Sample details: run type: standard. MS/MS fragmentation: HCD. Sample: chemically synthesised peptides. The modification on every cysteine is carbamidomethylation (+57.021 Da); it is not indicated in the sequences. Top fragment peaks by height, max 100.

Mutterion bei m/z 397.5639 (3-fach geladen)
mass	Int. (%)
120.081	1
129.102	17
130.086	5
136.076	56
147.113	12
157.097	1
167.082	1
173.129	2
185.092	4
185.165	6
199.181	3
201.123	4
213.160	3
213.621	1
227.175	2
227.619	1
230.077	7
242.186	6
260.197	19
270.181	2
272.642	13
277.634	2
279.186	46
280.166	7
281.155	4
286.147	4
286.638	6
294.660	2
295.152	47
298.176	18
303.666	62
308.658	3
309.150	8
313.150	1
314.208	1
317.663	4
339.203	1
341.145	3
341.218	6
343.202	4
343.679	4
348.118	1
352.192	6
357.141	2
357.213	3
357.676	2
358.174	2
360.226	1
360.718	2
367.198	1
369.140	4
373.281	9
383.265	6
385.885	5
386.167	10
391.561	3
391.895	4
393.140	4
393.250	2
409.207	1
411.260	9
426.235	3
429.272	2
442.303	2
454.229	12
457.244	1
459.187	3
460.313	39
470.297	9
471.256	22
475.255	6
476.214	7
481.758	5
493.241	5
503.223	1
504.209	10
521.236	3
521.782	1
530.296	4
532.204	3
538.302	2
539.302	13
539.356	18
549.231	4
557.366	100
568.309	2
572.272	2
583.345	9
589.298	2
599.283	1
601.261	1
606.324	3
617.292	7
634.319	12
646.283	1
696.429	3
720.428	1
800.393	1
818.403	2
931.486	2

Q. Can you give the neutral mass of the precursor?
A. With 1.00728 as the proton mass, (m/z − 1.00728) × 3 = 1189.670 Da.

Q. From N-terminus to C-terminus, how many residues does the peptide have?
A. 10 residues in total.

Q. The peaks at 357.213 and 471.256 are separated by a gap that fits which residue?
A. The interval measures 114.043 and matches asparagine (N), residue mass 114.043.

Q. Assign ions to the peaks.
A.
| m/z | ion |
|---|---|
| 147.113 | y1 |
| 260.197 | y2 |
| 373.281 | y3 |
| 460.313 | y4 |
| 557.366 | y5 |
| 279.186 | y5++ |
| 720.428 | y6 |
| 360.718 | y6++ |
| 475.255 | y8++ |
| 539.302 | y9++ |
| 242.186 | b2 |
| 357.213 | b3 |
| 471.256 | b4 |
| 634.319 | b5 |
| 317.663 | b5++ |
| 818.403 | b7 |
| 931.486 | b8 |
| 129.102 | y1-H2O |
| 130.086 | y1-NH3 |
| 442.303 | y4-H2O |
| 539.356 | y5-H2O |
| 270.181 | y5-H2O++ |
| 530.296 | y9-H2O++ |
| 339.203 | b3-H2O |
| 454.229 | b4-NH3 |
| 227.619 | b4-NH3++ |
| 617.292 | b5-NH3 |
| 308.658 | b5-H2O++ |
| 309.150 | b5-NH3++ |
| 357.676 | b6-NH3++ |
| 800.393 | b7-H2O |
| 457.244 | b8-H2O++ |
| 606.324 | a5 |
| 391.561 | p-H2O+++ |
| 157.097 | int(PS-CO) |
| 167.082 | int(PS-H2O) |
| 173.129 | int(SI-CO) |
| 185.092 | int(PS) |
| 199.181 | int(IL-CO) |
| 201.123 | int(SI) |
| 227.175 | int(IL) |
| 230.077 | int(DN) |
| 280.166 | int(PSI-H2O) |
| 298.176 | int(PSI) |
| 314.208 | int(SIL) |
| 358.174 | int(KDN) |
| 393.140 | int(DNY) |
| 411.260 | int(PSIL) |
| 521.236 | int(KDNY) |
| 136.076 | Y immonium |
| 391.895 | p-H2O+++ isotope |

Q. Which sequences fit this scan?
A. LKDNYPSILK (confidence 0.99)

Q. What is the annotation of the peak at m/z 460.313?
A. m/z: 460.313 | Ion: y4 | Description: the last 4 residues (SILK), charge 1+